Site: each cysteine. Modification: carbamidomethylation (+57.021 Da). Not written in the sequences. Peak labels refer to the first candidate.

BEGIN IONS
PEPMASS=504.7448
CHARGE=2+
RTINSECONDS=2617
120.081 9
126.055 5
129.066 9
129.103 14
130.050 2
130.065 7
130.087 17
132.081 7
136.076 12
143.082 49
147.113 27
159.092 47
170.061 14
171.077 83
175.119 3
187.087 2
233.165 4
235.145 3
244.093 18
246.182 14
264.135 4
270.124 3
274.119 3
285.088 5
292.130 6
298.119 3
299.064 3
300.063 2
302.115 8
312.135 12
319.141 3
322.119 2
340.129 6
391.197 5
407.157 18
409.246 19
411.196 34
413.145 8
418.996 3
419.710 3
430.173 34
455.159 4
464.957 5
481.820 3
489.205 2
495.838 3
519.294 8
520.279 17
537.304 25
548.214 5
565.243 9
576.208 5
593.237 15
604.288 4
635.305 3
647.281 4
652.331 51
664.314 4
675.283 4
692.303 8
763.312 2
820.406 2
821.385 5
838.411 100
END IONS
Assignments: 129.103 y1-H2O+, 130.087 y1-NH3+, 136.076 immonium Y, 143.082 a1+, 147.113 y1+, 159.092 immonium W, 171.077 b1+, 244.093 int(DQ), 246.182 y2+, 264.135 int(QY-CO), 274.119 int(WD-CO), 292.130 int(QY), 302.115 int(WD), 340.129 b2-NH3+, 391.197 int(QYV), 407.157 int(DQY), 409.246 y3+, 411.196 y6-NH3++, 419.710 y6++, 430.173 int(WDQ), 455.159 b3-NH3+, 519.294 y4-H2O+, 520.279 y4-NH3+, 537.304 y4+, 593.237 int(WDQY), 635.305 y5-NH3+, 652.331 y5+, 763.312 b5+, 820.406 y6-H2O+, 821.385 y6-NH3+, 838.411 y6+
First choice: [Acetyl]-QWDQYVK
How sure: 0.99
Lower-ranked matches: n/a
PTMs: acetylation on the N-terminus
Molecular formula: C47H65N11O14
Calculated monoisotopic mass: 1007.4712 Da
Taxon: Homo sapiens
Residues the ladder does not order: none

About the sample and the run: Sample source (organism): Homo sapiens. The proteins were cleaved with trypsin. Fragmentation = HCD.